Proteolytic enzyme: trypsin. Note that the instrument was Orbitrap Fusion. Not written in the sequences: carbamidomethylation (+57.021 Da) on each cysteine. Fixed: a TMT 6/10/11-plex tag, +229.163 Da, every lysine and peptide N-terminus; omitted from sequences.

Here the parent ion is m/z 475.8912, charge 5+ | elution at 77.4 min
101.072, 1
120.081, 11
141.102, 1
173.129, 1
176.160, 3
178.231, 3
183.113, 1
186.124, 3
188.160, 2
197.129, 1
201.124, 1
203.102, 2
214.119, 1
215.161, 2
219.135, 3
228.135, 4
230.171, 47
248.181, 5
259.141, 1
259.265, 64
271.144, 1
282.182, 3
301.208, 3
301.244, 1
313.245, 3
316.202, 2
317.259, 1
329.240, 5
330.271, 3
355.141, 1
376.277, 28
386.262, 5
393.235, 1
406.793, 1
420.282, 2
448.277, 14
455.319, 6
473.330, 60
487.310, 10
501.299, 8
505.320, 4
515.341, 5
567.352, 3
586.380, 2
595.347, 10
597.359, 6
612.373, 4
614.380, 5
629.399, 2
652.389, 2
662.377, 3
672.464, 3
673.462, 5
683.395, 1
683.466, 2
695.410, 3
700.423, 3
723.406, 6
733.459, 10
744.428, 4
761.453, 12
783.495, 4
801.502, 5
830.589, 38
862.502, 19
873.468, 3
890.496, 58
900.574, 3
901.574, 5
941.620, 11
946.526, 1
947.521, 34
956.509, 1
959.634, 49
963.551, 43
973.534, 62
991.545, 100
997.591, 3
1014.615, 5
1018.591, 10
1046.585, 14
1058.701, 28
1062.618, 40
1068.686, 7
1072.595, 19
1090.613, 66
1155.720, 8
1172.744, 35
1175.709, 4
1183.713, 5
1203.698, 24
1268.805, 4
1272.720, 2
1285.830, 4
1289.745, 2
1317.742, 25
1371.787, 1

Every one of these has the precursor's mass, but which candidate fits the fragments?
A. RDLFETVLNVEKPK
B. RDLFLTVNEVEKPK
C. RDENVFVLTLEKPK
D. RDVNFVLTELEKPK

The peptide is RDLFETVLNVEKPK (A). b and y ions matched to peaks: 15 for A, 9 for B, 5 for C and 5 for D.

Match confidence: 99%
Labelled peaks:
m/z 120.081: Imm-F
m/z 173.129: int TV-28
m/z 183.113: int TV-18
m/z 186.124: int NV-28
m/z 201.124: int TV
m/z 214.119: int NV
m/z 228.135: int LN
m/z 230.171: cleaved tag
m/z 376.277: y1
m/z 455.319: y2-18
m/z 473.330: y2
m/z 487.310: int EK
m/z 501.299: b2
m/z 586.380: int VEK
m/z 597.359: b3-17
m/z 614.380: b3
m/z 700.423: int NVEK
m/z 733.459: a4
m/z 744.428: b4-17
m/z 761.453: b4
m/z 830.589: y3
m/z 862.502: a5
m/z 873.468: b5-17
m/z 890.496: b5
m/z 941.620: y4-18
m/z 959.634: y4
m/z 963.551: a6
m/z 973.534: b6-18
m/z 991.545: b6
m/z 1058.701: y5
m/z 1062.618: a7
m/z 1072.595: b7-18
m/z 1090.613: b7
m/z 1155.720: y6-17
m/z 1172.744: y6
m/z 1175.709: a8
m/z 1203.698: b8
m/z 1268.805: y7-17
m/z 1285.830: y7
m/z 1289.745: a9
m/z 1317.742: b9